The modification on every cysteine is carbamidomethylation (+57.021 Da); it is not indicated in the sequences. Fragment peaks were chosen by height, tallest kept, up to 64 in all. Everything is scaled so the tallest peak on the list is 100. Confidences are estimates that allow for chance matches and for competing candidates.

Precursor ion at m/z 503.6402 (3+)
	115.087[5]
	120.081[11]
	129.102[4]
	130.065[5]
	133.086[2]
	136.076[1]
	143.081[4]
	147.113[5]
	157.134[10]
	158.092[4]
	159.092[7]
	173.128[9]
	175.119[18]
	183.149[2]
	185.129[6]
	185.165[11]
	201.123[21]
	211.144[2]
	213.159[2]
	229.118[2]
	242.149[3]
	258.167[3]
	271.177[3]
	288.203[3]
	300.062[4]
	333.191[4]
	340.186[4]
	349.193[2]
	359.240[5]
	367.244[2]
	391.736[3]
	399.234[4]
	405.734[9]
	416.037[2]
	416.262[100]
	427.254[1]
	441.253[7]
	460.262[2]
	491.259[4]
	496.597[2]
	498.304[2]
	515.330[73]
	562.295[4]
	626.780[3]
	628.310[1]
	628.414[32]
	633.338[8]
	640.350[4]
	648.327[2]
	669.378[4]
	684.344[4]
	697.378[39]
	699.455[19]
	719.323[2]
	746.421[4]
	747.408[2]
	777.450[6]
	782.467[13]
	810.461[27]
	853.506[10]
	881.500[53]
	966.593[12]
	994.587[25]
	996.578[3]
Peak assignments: 175.119 = y1 | 288.203 = y2 | 359.240 = y3 | 416.262 = y4 | 515.330 = y5 | 258.167 = y5^2+ | 628.414 = y6 | 699.455 = y7 | 367.244 = b3 | 640.350 = b5 | 697.378 = b6 | 349.193 = b6^2+ | 810.461 = b7 | 405.734 = b7^2+ | 881.500 = b8 | 441.253 = b8^2+ | 994.587 = b9 | 158.092 = y1-17 | 271.177 = y2-17 | 399.234 = y4-17 | 498.304 = y5-17 | 340.186 = b6-18^2+ | 782.467 = a7 | 853.506 = a8 | 966.593 = a9 | 157.134 = int LA-28 | 183.149 = int PL-28 | 185.129 = int LA | 185.165 = int LV-28 | 211.144 = int PL | 213.159 = int LV | 242.149 = int GLA | 159.092 = W immonium
Top hit: RPLWSGLALVGALR, very high, 99%
PTMs: none | Formula: C70H117N21O16 | Error: +0.0 ppm | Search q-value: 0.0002 | Protein: UDP-N-acetylmuramoyl-tripeptide--D-alanyl-D-alanine ligase (murF, A0ABX6EK33) | Position in protein: 4-17 | Residues the ladder does not order: R1-L3, W4-S5

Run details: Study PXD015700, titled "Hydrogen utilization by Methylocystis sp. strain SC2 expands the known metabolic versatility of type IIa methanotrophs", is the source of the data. The material is from Methylocystis hydrogenophila. Sample conditions: strain: SC2; material: cells. Protease used: trypsin. Note that the instrument was Q Exactive.